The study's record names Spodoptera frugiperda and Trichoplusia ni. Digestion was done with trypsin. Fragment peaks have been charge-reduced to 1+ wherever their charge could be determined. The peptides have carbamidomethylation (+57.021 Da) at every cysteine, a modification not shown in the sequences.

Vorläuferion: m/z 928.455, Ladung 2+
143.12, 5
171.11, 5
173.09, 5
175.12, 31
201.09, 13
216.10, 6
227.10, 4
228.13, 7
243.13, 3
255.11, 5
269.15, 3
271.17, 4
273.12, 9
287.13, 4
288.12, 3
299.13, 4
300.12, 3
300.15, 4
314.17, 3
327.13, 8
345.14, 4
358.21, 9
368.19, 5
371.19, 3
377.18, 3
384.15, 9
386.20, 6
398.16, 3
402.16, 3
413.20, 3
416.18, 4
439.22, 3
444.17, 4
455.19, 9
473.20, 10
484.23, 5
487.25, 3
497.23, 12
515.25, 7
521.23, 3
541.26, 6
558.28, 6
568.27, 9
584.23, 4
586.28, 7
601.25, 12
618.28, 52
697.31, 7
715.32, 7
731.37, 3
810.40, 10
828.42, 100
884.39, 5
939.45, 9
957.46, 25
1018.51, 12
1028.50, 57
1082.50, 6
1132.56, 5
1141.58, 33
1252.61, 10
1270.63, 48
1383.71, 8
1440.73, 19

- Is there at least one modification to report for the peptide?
  No modifications to list.

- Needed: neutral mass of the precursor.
  It is 1854.895 Da, since (m/z − 1.00728) × 2 gives that value.

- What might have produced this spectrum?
  AESGAGIEIAEPLPGSSDR
ID confidence: 0.99
Alternatives: none in contention

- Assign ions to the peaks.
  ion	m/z
y1	175.12
y3	377.18
y5	521.23
y6	618.28
y7	731.37
y9	957.46
y11	1141.58
y12	1270.63
y13	1383.71
y14	1440.73
b2	201.09
b3	288.12
b4	345.14
b5	416.18
b6	473.20
b7	586.28
b8	715.32
y2-NH3	273.12
y6-NH3	601.25
y9-H2O	939.45
y12-H2O	1252.61
b4-H2O	327.13
b5-H2O	398.16
b6-H2O	455.19
b7-H2O	568.27
b8-H2O	697.31
b9-H2O	810.40
a2	173.09
int(GI-CO)	143.12
int(GI)	171.11
int(SGA)	216.10
int(EP)	227.10
int(IE)	243.13
int(GIE)	300.15
int(EIA)	314.17
int(AGIE)	371.19
int(PGSSD)	444.17

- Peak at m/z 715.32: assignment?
  The peak at m/z 715.32 comes from b8, that is, the first 8 residues (AESGAGIE), charge 1+.

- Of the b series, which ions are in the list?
  b2, b3, b4, b5, b6, b7 and b8.

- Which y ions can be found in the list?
  y1, y3, y5, y6, y7, y9, y11, y12, y13 and y14.